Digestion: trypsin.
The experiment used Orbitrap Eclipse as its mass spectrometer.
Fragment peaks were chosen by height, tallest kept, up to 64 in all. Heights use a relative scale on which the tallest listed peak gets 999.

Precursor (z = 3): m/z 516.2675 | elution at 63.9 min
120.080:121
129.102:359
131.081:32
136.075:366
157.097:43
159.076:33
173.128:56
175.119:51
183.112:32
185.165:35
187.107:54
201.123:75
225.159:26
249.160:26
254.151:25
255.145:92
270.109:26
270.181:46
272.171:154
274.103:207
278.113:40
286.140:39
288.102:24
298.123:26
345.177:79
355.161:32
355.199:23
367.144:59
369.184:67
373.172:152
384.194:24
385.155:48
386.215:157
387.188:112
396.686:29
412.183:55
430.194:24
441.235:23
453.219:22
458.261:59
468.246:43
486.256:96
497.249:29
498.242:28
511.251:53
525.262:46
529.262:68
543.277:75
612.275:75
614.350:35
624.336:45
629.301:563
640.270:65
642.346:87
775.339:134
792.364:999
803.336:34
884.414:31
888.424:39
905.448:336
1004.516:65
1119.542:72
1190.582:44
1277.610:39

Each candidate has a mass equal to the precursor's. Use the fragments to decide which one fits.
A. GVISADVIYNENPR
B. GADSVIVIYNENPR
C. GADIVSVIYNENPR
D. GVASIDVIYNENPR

The answer is A. In terms of matched b and y ions, the counts are 15 for A, 12 for B, 11 for C and 13 for D.

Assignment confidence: firm, 99%
What each peak is:
  129.102 a2
  131.081 internal SA-CO
  136.075 imm Y
  157.097 b2
  159.076 internal SA
  173.128 internal IS-CO
  175.119 y1
  183.112 internal IS-H2O
  201.123 internal IS
  255.145 y2-NH3
  270.181 b3
  272.171 y2
  274.103 internal SAD
  278.113 internal YN
  286.140 internal ADV
  369.184 y3-NH3
  373.172 internal SADV
  386.215 y3
  387.188 internal ISAD
  396.686 y6^2+
  497.249 y4-H2O
  525.262 b6-H2O
  543.277 b6
  612.275 y5-NH3
  614.350 a7
  624.336 b7-H2O
  629.301 y5
  642.346 b7
  775.339 y6-NH3
  792.364 y6
  888.424 y7-NH3
  905.448 y7
  1004.516 y8
  1119.542 y9
  1190.582 y10
  1277.610 y11